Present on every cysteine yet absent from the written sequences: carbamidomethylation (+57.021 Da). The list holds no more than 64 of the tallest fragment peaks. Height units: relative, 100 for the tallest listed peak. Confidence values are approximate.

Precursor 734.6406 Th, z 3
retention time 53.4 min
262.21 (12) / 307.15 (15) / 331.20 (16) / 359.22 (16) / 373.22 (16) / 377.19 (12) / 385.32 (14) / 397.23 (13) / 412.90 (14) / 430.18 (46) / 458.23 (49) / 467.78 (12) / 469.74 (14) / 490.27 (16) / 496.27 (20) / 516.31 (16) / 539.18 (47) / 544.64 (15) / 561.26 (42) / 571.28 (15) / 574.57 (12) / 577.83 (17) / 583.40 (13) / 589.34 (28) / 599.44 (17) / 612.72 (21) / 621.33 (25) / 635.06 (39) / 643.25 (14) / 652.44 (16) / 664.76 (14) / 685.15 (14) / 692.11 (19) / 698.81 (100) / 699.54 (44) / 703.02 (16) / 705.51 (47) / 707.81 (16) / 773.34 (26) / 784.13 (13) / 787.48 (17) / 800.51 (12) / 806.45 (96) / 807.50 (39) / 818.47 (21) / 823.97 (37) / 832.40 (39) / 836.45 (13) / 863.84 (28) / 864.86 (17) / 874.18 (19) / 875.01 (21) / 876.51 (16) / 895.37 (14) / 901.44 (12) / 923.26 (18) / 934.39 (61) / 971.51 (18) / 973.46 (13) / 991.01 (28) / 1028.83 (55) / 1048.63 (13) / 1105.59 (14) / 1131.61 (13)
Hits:
1) MHS(-18.01)MNGFM(+15.99)YGNQPGLTMCK: 50%
2) M(+15.99)HS(-18.01)MNGFMYGNQPGLTMCK: 20%
3) MHS(-18.01)M(+15.99)NGFMYGNQPGLTMCK: 10%
Matched peaks under the best match: 307.15: y2, 539.18: y4, 652.44: y5, 806.45: y7, 1048.63: y9, 1105.59: y10, 583.40: b5, 787.48: b7, 577.83: b10(2+), 698.81: b12(2+), 832.40: b15(2+), 1028.83: b18(2+), 467.78: b8(2+) or y8(2+), 635.06: y11(2+) or b11(2+), 934.39: y8 or b8, 807.50: y7 isotope

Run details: Species: Homo sapiens. The sample: material: blood plasma, immunodepleted of 14 abundant proteins. The sample was digested using trypsin. Recorded with CID fragmentation (instrument: LTQ Orbitrap Elite). Expect fragment mass errors of up to 0.5 m/z.